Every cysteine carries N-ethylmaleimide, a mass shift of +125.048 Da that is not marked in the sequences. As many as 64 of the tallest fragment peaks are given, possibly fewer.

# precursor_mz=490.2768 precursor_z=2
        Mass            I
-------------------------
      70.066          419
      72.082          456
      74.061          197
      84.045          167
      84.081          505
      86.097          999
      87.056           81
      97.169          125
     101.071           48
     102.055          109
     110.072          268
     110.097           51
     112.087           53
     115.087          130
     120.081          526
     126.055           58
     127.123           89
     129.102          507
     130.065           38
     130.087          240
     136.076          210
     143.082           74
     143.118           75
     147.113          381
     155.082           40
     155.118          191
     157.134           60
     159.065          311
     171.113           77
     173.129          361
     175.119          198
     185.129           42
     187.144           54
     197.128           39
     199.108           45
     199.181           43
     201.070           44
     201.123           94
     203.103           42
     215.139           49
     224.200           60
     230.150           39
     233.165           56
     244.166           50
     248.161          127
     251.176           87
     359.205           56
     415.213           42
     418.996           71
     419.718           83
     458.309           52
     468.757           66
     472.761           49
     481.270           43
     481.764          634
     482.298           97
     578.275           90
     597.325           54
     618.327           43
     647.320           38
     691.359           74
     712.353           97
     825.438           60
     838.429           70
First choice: [+26.0157]-KLDFTTTK
Confidence: high, 90%
Modifications: an acetaldehyde adduct on the N-terminus | Error: +0.5 ppm | Explained intensity: 50% | Bond coverage: 5 of 7 | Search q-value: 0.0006 | Source protein: Coatomer subunit alpha (alphaCOP, O77285) | Position in protein: 346-353 | Species: Drosophila melanogaster | Observed mass: 978.539 Da
Ion assignments:
mz,ion
86.097,immonium L/I
481.764,precursor-NH3(2+)
120.081,immonium F
129.102,y1-H2O
84.081,immonium K-NH3
147.113,y1
130.087,y1-NH3
74.061,immonium T
155.118,b1
248.161,y2
712.353,y6
127.123,a1
251.176,b2-NH3
825.438,y7
597.325,y5
481.270,precursor-H2O(2+)
230.150,y2-H2O

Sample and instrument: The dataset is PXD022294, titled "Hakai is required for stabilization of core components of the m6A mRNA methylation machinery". Source organism: Drosophila melanogaster. Experimental condition: strain: S2R+; material: cells; genotype: control knockdown (lacZ dsRNA). Protease used: trypsin. The fragmentation method was HCD, and the measurements were made on Q Exactive Plus.